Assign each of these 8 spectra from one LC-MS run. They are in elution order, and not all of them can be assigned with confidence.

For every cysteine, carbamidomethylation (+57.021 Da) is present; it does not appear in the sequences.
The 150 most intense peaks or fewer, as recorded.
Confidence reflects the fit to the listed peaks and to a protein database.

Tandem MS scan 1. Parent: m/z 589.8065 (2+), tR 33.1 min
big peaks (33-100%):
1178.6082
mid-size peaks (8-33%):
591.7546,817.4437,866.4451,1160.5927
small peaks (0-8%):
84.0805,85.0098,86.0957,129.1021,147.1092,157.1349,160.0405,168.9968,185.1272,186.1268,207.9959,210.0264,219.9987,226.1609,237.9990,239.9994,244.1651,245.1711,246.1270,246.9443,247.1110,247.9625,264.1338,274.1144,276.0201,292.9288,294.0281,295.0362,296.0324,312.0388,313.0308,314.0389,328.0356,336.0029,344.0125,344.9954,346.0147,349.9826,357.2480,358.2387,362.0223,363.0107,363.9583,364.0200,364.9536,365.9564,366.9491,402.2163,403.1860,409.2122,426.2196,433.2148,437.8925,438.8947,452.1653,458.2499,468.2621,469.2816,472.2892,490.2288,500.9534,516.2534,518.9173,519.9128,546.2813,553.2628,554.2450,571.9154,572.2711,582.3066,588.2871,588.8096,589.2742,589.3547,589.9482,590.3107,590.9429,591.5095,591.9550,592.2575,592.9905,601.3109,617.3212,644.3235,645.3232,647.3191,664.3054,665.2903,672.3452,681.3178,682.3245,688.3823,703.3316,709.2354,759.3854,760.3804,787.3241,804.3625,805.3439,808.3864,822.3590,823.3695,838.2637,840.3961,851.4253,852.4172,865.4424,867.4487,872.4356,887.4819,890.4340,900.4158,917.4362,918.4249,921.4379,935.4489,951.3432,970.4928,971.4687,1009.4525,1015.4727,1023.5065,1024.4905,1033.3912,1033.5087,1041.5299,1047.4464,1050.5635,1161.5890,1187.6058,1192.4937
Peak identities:
m/z 244.1651: y(2) +PK
m/z 357.2480: y(3) +L
m/z 601.3109: y(5) +ED
m/z 672.3452: y(6) +A
m/z 759.3854: y(7) +S
m/z 887.4819: y(8) +K
m/z 1050.5635: y(9) +Y
m/z 822.3590: b(7)
m/z 935.4489: b(8) +L
m/z 129.1021: y(1)-H2O
m/z 1033.5087: y(9)-NH3
m/z 274.1144: b(2)-H2O
m/z 402.2163: b(3)-H2O
m/z 490.2288: b(4)-NH3
m/z 804.3625: b(7)-H2O
m/z 805.3439: b(7)-NH3
m/z 917.4362: b(8)-H2O
m/z 918.4249: b(8)-NH3
m/z 1015.4727: b(9)-NH3
m/z 264.1338: a(2)
m/z 1178.6082: precursor
m/z 84.0805: imm(K-NH3)
m/z 86.0957: imm(L/I)
m/z 245.1711: y(2) isotope
Leading candidate: QYKSAEDLPK [probable]
Mods: none | Precursor mass error: +0.5 ppm | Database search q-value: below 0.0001 | Protein: Small ribosomal subunit protein uS8 (rpsH, C3K2W2) | Location: 85-94 | Observed mass: 1177.598 Da

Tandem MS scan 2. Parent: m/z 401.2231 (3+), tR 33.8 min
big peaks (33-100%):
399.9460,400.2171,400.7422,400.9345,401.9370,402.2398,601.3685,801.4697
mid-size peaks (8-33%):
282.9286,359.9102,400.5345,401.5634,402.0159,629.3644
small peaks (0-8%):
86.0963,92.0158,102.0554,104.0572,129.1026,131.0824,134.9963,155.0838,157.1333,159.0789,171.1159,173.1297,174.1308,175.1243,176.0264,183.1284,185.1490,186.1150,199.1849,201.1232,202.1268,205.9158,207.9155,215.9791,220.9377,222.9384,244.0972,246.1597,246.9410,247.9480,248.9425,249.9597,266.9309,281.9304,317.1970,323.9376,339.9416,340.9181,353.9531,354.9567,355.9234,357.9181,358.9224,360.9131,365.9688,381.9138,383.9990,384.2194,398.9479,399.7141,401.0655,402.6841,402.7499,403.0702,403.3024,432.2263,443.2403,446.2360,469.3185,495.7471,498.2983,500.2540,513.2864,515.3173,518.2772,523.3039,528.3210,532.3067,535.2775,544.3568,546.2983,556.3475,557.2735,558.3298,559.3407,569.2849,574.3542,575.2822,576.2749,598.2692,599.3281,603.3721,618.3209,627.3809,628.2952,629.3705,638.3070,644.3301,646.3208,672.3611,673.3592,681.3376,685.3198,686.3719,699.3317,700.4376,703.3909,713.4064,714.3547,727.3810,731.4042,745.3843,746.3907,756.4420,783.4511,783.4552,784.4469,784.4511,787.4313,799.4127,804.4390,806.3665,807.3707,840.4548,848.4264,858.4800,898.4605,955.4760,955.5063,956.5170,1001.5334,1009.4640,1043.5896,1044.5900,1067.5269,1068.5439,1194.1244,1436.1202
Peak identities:
m/z 246.1597: y(2) +AR
m/z 317.1970: y(3) +A
m/z 446.2360: y(4) +E
m/z 575.2822: y(5) +E
m/z 646.3208: y(6) +A
m/z 745.3843: y(7) +V
m/z 858.4800: y(8) +I
m/z 1043.5896: y(10) +GK
m/z 159.0789: b(2) +SA
m/z 556.3475: b(6)
m/z 627.3809: b(7) +A
m/z 756.4420: b(8) +E
m/z 443.2403: b(9)++ +E
m/z 557.2735: y(5)-H2O
m/z 727.3810: y(7)-H2O
m/z 840.4548: y(8)-H2O
m/z 513.2864: y(10)-H2O++
m/z 131.0824: a(2)
m/z 86.0963: imm(L/I)
m/z 102.0554: imm(E)
m/z 746.3907: y(7) isotope
m/z 1044.5900: y(10) isotope
Leading candidate: SAGKIVAEEAAR [probable]
Mods: none | Precursor mass error: +1.0 ppm | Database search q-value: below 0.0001 | Protein: Small ribosomal subunit protein uS2 (rpsB, Q3KHB2) | Location: 75-86 | Observed mass: 1200.647 Da

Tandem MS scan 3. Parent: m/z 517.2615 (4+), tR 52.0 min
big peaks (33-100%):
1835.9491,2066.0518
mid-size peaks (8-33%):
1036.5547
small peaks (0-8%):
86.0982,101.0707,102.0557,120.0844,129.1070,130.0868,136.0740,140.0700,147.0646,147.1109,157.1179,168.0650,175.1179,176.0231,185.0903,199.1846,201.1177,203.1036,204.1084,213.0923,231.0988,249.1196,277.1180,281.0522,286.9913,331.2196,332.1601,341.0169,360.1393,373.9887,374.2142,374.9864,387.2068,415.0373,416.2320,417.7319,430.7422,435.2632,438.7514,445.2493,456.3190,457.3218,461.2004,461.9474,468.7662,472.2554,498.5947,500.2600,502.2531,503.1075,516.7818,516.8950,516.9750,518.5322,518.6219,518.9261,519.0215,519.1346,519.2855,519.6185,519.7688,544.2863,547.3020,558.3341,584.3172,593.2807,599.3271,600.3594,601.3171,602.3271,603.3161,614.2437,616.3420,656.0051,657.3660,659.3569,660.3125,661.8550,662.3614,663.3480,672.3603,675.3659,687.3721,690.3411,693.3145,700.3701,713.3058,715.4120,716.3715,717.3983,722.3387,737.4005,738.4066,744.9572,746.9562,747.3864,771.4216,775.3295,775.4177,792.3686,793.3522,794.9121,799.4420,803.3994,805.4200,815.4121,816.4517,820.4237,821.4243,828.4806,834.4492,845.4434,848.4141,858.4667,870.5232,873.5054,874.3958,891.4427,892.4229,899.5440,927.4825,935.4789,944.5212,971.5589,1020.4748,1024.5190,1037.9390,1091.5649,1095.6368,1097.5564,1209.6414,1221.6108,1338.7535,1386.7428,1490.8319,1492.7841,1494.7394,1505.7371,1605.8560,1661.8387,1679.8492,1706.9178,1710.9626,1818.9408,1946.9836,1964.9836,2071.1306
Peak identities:
m/z 175.1179: y(1) +R
m/z 331.2196: y(2) +R
m/z 616.3420: y(5) +VGE
m/z 717.3983: y(6) +T
m/z 944.5212: y(8) +QV
m/z 1490.8319: y(13)
m/z 1605.8560: y(14) +D
m/z 1706.9178: y(15) +T
m/z 1835.9491: y(16) +E
m/z 1964.9836: y(17) +E
m/z 231.0988: b(2) +TE
m/z 360.1393: b(3) +E
m/z 500.2600: y(4)-NH3
m/z 599.3271: y(5)-NH3
m/z 700.3701: y(6)-NH3
m/z 799.4420: y(7)-NH3
m/z 927.4825: y(8)-NH3
m/z 737.4005: y(13)-NH3++
m/z 794.9121: y(14)-NH3++
m/z 845.4434: y(15)-NH3++
m/z 1818.9408: y(16)-NH3
m/z 1946.9836: y(17)-H2O
m/z 203.1036: a(2)
m/z 101.0707: imm(Q)
m/z 102.0557: imm(E)
m/z 136.0740: imm(Y)
m/z 204.1084: a(2) isotope
Leading candidate: TEETDGYRAVQVTVGERR [possible]
Observed mass: 2065.017 Da

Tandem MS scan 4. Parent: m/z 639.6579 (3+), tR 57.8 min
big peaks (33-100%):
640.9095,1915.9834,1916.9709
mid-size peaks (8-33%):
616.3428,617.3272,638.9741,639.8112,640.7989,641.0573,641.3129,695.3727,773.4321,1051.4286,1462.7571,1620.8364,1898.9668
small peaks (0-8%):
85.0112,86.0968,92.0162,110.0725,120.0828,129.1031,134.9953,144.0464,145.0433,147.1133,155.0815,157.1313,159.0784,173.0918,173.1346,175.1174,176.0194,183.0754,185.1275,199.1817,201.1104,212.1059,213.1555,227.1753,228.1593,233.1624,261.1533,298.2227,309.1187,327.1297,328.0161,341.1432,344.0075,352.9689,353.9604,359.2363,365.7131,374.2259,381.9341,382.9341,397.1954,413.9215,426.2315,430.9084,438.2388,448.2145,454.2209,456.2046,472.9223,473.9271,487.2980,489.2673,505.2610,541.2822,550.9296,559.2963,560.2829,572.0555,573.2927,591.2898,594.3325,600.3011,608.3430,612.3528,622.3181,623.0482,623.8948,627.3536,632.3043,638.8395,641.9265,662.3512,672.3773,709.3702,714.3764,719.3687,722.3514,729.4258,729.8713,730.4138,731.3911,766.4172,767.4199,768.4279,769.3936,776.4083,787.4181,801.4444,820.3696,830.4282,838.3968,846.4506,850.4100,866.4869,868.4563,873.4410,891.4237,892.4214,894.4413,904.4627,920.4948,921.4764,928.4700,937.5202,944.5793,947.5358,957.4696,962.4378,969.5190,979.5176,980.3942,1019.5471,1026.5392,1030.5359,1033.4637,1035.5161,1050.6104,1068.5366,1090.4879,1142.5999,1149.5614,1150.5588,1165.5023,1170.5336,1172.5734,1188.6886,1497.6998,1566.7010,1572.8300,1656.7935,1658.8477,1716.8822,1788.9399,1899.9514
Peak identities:
m/z 175.1174: y(1) +R
m/z 359.2363: y(3) +AL
m/z 487.2980: y(4) +Q
m/z 616.3428: y(5) +E
m/z 729.4258: y(6) +I
m/z 866.4869: y(7) +H
m/z 937.5202: y(8) +A
m/z 1050.6104: y(9) +L
m/z 594.3325: y(10)++ +H
m/z 1572.8300: y(13) +EQQ
m/z 830.4282: y(14)++ +S
m/z 1716.8822: y(15) +G
m/z 920.4948: y(8)-NH3
m/z 183.0754: b(2)-H2O
m/z 327.1297: b(4)-H2O
m/z 962.4378: b(9)-H2O
m/z 1033.4637: b(10)-H2O
m/z 1170.5336: b(11)-H2O
m/z 173.0918: a(2)
m/z 86.0968: imm(L/I)
m/z 110.0725: imm(H)
Leading candidate: EAGSEQQHLAHIEQALR [probable]
Mods: none | Precursor mass error: +1.0 ppm | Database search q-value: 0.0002 | Observed mass: 1915.952 Da

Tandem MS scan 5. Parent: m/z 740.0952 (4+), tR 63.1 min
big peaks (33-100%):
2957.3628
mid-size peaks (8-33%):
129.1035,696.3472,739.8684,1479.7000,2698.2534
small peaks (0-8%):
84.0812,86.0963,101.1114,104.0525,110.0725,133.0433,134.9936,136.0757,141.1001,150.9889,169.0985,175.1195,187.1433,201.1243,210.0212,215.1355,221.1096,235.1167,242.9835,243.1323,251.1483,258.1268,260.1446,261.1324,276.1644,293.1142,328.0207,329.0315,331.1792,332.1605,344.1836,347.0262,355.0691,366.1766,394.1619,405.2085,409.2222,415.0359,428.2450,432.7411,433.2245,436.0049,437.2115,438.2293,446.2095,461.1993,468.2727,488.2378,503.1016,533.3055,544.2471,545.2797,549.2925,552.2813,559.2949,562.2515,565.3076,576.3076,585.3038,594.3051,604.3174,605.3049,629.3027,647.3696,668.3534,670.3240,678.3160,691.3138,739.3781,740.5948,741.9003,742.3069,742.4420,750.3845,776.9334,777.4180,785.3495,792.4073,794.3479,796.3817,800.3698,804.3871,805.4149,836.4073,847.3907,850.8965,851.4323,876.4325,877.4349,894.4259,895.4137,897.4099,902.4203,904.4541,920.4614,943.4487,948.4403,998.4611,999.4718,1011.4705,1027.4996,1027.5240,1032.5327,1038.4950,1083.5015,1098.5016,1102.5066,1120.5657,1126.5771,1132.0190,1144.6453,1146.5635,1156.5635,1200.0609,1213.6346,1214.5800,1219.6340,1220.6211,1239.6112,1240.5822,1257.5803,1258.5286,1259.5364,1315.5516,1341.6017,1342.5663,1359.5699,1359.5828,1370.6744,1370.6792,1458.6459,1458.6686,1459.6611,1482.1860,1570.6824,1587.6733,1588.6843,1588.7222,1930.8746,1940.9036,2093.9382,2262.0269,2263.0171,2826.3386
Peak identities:
m/z 175.1195: y(1) +R
m/z 276.1644: y(2) +T
m/z 405.2085: y(3) +E
m/z 552.2813: y(4) +F
m/z 851.4323: y(7) +GNK
m/z 1011.4705: y(8) +C
m/z 1098.5016: y(9) +S
m/z 1258.5286: y(10) +C
m/z 1359.5828: y(11) +T
m/z 1458.6459: y(12) +V
m/z 1587.6733: y(13) +E
m/z 794.3479: y(13)++
m/z 850.8965: y(14)++ +I
m/z 1930.8746: y(16) +ET
m/z 2093.9382: y(17) +Y
m/z 2262.0269: y(19) +PA
m/z 1200.0609: y(20)++ +H
m/z 800.3698: y(20)+++
m/z 2698.2534: y(23) +ADI
m/z 2826.3386: y(24) +K
m/z 260.1446: b(2) +MK
m/z 331.1792: b(3) +A
m/z 446.2095: b(4) +D
m/z 559.2949: b(5) +I
m/z 696.3472: b(6) +H
m/z 1027.4996: b(9) +PAY
m/z 1156.5635: b(10) +E
m/z 1257.5803: b(11) +T
m/z 629.3027: b(11)++
m/z 1370.6792: b(12) +I
m/z 1341.6017: b(23)++
m/z 1342.5663: y(11)-NH3
m/z 1570.6824: y(13)-NH3
m/z 785.3495: y(13)-H2O++
m/z 1240.5822: b(11)-NH3
m/z 668.3534: a(6)
m/z 2957.3628: precursor
m/z 332.1605: internal-PAY
m/z 344.1836: internal-ETI
m/z 366.1766: internal-DIH
m/z 394.1619: internal-YET
m/z 437.2115: internal-ADIH
m/z 562.2515: internal-PAYET
m/z 84.0812: imm(K-NH3)
m/z 86.0963: imm(L/I)
m/z 104.0525: imm(M)
m/z 110.0725: imm(H)
m/z 133.0433: imm(C(cam))
m/z 136.0757: imm(Y)
m/z 1259.5364: y(10) isotope
m/z 1459.6611: y(12) isotope
m/z 1588.6843: y(13) isotope
m/z 2263.0171: y(19) isotope
Leading candidate: MKADIHPAYETIEVTCSCGNKFETR [confident]
Mods: only the fixed ones | Precursor mass error: -0.0 ppm | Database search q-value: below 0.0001 | Protein: Large ribosomal subunit protein bL31 (rpmE, C3KAH5) | Location: 1-25 | Observed mass: 2956.352 Da

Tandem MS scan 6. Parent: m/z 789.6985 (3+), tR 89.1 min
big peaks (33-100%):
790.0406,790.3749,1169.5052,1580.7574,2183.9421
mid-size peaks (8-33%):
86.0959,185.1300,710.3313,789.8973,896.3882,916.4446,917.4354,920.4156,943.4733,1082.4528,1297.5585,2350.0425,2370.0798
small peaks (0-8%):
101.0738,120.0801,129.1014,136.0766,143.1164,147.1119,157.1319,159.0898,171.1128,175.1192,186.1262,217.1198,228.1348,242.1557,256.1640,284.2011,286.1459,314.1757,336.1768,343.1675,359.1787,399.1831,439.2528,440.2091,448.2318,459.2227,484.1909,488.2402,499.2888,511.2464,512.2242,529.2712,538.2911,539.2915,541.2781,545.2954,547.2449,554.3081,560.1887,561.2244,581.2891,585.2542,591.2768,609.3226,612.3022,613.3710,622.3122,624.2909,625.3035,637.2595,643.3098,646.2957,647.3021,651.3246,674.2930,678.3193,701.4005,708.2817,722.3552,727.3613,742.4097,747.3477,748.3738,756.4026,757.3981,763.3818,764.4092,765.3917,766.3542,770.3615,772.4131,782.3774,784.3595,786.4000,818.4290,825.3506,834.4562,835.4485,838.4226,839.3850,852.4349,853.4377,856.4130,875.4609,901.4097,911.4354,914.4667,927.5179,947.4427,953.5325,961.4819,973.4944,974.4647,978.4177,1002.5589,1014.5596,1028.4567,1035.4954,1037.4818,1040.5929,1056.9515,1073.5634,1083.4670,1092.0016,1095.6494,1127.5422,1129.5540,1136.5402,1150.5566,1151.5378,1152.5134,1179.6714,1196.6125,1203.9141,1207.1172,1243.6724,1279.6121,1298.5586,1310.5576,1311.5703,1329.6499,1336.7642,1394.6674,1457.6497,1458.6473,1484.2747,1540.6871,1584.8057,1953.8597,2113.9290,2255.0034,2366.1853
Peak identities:
m/z 147.1119: y(1) +K
m/z 512.2242: y(4) +SM[Oxidation]M
m/z 625.3035: y(5) +I
m/z 916.4446: y(8) +PGH
m/z 1150.5566: y(10) +SF
m/z 1310.5576: y(11) +C
m/z 1457.6497: y(12) +F
m/z 1953.8597: y(16)
m/z 1092.0016: y(19)++ +AGT
m/z 185.1300: b(2) +LA
m/z 256.1640: b(3) +A
m/z 529.2712: b(6) +GTD
m/z 763.3818: b(8) +YA
m/z 511.2464: b(6)-H2O
m/z 157.1319: a(2)
m/z 86.0959: imm(L/I)
m/z 120.0801: imm(F)
m/z 136.0766: imm(Y)
Leading candidate: LAAGTDYAFFCSFPGHISM[Oxidation]MK [possible]; else LAAGTDYAFFCSFPGHISMM[Oxidation]K [possible]
The doubt is over which residue is modified.
Observed mass: 2366.074 Da

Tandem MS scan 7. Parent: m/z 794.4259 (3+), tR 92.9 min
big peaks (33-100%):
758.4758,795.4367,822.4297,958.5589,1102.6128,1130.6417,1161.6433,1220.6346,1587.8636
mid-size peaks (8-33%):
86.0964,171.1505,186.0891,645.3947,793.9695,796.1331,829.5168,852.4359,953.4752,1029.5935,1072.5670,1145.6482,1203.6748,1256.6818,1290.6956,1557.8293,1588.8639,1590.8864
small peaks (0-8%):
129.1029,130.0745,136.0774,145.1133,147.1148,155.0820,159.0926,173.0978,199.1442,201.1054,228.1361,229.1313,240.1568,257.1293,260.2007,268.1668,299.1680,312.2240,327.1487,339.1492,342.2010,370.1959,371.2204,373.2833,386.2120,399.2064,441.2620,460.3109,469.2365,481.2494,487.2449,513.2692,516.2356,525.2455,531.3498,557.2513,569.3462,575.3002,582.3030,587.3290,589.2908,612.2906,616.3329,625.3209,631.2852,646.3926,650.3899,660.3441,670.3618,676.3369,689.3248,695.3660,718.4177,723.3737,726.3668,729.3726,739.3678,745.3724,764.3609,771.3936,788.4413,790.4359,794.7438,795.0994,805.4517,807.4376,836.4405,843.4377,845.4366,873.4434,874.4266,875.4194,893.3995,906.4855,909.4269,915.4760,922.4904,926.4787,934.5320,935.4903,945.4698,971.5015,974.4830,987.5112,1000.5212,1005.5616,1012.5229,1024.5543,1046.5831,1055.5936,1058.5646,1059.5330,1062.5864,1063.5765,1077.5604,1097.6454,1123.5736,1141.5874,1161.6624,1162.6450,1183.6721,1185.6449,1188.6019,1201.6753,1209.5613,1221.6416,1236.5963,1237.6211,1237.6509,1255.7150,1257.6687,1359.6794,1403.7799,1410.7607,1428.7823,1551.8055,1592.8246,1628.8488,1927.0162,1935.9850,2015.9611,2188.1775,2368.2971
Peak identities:
m/z 147.1148: y(1) +K
m/z 612.2906: y(5)
m/z 822.4297: y(7) +PI
m/z 953.4752: y(8) +M
m/z 1123.5736: y(10) +GI
m/z 1220.6346: y(11) +P
m/z 660.3441: y(12)++ +V
m/z 1077.5604: y(20)++
m/z 1141.5874: y(21)++ +Q
m/z 228.1361: b(2) +VQ
m/z 299.1680: b(3) +A
m/z 739.3678: b(7)
m/z 852.4359: b(8) +I
m/z 1062.5864: b(10) +PI
m/z 1161.6433: b(11) +V
m/z 1428.7823: b(14) +PGI
m/z 129.1029: y(1)-H2O
m/z 788.4413: b(8)-CH4SO
m/z 1097.6454: b(11)-CH4SO
m/z 1410.7607: b(14)-H2O
m/z 399.2064: internal-PGIM
m/z 589.2908: internal-PITNY
m/z 86.0964: imm(L/I)
m/z 136.0774: imm(Y)
m/z 1162.6450: b(11) isotope
m/z 1221.6416: y(11) isotope
Leading candidate: VQAM[Oxidation]GVHIPIVPGIMPITNYSK [confident]
Mods: oxidation on M4 | Precursor mass error: -3.7 ppm | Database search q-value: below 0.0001 | Protein: Methylenetetrahydrofolate reductase (metF, A0A5E6RH55) | Location: 185-206 | Observed mass: 2380.256 Da

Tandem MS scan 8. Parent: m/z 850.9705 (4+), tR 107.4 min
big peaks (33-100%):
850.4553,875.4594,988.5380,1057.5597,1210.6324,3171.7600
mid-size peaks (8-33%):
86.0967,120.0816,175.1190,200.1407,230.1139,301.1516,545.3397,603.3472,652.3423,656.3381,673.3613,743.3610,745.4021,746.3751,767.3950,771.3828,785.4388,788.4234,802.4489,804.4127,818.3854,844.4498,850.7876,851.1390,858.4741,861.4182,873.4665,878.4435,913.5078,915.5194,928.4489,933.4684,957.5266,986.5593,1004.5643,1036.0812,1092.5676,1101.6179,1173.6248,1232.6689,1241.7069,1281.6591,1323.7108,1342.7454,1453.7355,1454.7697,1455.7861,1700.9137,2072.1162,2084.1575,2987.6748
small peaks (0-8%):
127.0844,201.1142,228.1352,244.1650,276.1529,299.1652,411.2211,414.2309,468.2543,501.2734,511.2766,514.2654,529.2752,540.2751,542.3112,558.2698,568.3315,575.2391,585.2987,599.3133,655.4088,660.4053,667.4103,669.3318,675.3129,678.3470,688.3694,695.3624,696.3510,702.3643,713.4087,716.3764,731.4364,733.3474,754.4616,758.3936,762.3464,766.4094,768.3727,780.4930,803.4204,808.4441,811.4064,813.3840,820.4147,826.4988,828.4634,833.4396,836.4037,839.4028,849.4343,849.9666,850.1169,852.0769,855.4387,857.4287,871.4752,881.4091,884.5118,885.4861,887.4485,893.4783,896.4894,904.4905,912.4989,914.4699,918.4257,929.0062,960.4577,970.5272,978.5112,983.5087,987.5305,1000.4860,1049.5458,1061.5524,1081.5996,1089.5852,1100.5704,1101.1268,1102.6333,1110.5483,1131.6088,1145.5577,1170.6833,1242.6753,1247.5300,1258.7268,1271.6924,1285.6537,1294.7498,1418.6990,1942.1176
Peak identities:
m/z 276.1529: y(2) +EK
m/z 802.4489: y(6)
m/z 873.4665: y(7) +A
m/z 986.5593: y(8) +I
m/z 1170.6833: y(10) +LA
m/z 1241.7069: y(11) +A
m/z 929.0062: y(17)++
m/z 957.5266: y(18)++ +G
m/z 2084.1575: y(20) +GI
m/z 2987.6748: y(29)
m/z 3171.7600: y(31) +AI
m/z 230.1139: b(2) +TQ
m/z 301.1516: b(3) +A
m/z 414.2309: b(4) +I
m/z 468.2543: b(5)-NH3
m/z 652.3423: b(7)-NH3
m/z 86.0967: imm(L/I)
m/z 120.0816: imm(F)
Leading candidate: TQAIASPAVHDLIGIGFGPSNLALAIALQEREK [probable]
Mods: none | Precursor mass error: +0.4 ppm | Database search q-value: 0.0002 | Observed mass: 3399.853 Da

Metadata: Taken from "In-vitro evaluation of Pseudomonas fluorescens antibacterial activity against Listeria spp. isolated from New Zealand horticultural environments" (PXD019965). Material from Pseudomonas fluorescens was analysed. Cultures grown 24 h in BHI broth, pelleted; whole-cell lysates urea-denatured, cysteines alkylated with iodoacetamide, trypsin digested; nanoLC-MS/MS on TripleTOF 6600 with information-dependent acquisition, ProteinPilot search against UniProt P. fluorescens. Experimental condition: material: cells; medium: BHI broth; time: 24 h growth; extract: whole-cell lysate, tryptic digest. Digestion was done with trypsin. Acquired on TripleTOF 6600.